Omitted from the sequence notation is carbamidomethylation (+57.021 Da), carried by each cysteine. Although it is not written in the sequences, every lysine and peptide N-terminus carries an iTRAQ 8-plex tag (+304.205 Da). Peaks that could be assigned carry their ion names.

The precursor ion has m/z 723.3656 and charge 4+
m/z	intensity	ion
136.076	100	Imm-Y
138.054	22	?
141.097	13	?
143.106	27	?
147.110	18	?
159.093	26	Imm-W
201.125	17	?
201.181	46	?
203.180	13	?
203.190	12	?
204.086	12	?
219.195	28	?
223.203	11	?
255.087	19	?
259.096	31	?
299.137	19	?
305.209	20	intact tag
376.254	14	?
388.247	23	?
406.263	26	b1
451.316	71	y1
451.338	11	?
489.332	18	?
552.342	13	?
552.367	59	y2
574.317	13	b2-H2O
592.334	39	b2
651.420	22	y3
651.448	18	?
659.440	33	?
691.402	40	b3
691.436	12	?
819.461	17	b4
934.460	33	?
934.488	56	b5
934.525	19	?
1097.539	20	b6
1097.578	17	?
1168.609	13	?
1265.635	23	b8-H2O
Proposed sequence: TWVQDYVSLYYASDNEVTK selected as M+1 (0.55) / TWVQDYVSLYYASDN(deam)EVTK (0.25)
Deamidation and a 13C precursor both add about 1 Da.

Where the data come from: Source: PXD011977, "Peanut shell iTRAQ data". The sample under study is from Arachis hypogaea. Sample conditions: run type: fraction series; material: shell; extract: high-pH reversed-phase peptide fraction; itraq channels: mixed treatment conditions. Proteolysis: trypsin. MS instrument: TripleTOF 5600.